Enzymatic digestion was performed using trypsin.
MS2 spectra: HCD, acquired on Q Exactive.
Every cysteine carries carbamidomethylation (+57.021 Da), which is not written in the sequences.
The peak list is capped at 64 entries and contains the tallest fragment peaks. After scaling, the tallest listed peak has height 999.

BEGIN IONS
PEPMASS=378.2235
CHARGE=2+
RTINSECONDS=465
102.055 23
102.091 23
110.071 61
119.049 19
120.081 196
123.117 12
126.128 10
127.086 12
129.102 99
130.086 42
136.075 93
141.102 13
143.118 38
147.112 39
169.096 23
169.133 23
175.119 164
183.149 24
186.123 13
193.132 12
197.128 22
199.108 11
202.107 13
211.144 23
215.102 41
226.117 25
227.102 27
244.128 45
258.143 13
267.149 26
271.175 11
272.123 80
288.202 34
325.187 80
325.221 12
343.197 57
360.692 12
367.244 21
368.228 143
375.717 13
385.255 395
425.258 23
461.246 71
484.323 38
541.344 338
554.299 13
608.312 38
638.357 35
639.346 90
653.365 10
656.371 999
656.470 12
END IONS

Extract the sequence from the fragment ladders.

A precursor at m/z 378.2235 with charge 2+ means a neutral mass of 754.432 Da.

y ions: C-terminus first, starting mass water plus a proton (19.018):
y1 175.119: +156.101 = R
y2 288.202: +113.083 = L/I
y3 385.255: +97.053 = P
y4 484.323: +99.068 = V
y5 541.344: +57.021 = G
y6 656.371: +115.027 = perhaps D
MH+ - last y ion: 99.07 = V

b series from the N-terminal end, starting value H+ (1.007):
b2 215.102: +214.095 = a gap that may be D + V (this step gives no order)
b3 272.123: +57.021 = G

Combined: V[115.027 Da]GVPLR. These steps give only the mass of each gap. L stands for leucine or isoleucine, which have the same mass.

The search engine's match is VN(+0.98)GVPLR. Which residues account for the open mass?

115.027 = N(+0.98) (calculated 115.027)
Peptide mass: 754.434 Da (calculated).

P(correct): 99%
Fragment ions: y1 175.12 | y2 288.20 | y3 385.26 | y4 484.32 | y5 541.34 | y5++ 271.18 | y6 656.37 | b2 215.10 | b3 272.12 | y3-H2O 367.24 | y3-NH3 368.23 | y6-NH3 639.35 | a3 244.13 | int VP-CO 169.13 | int PL-CO 183.15 | int VP 197.13 | int PL 211.14